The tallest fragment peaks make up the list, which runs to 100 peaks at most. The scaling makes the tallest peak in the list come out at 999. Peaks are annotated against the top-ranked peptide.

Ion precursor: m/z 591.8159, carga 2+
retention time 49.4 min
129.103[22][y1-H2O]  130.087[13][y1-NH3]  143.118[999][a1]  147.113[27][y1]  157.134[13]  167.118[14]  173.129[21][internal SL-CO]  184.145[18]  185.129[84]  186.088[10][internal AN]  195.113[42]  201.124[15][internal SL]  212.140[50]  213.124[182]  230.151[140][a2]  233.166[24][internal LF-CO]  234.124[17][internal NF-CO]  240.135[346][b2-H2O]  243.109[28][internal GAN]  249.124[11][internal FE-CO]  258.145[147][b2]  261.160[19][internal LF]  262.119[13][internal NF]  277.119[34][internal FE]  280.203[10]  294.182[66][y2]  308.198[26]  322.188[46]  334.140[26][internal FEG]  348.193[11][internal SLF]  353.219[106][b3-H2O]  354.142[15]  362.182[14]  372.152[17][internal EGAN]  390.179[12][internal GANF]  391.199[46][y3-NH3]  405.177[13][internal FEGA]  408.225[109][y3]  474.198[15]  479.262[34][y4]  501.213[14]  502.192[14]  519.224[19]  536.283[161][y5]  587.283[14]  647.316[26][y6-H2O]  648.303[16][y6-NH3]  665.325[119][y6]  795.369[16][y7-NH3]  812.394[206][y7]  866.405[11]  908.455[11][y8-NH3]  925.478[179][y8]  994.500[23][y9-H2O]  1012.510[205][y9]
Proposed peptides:
  [+57.0215]-ISLFEGANFK (0.75)
Neutral mass: 1181.617 Da

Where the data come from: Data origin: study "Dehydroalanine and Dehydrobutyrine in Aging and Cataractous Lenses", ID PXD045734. Species of origin: Homo sapiens. Conditions of this sample: material: lens fiber cells; extract: urea-insoluble fraction; lens region: outer nucleus. Enzyme: trypsin. MS/MS on Q Exactive, fragmentation by HCD.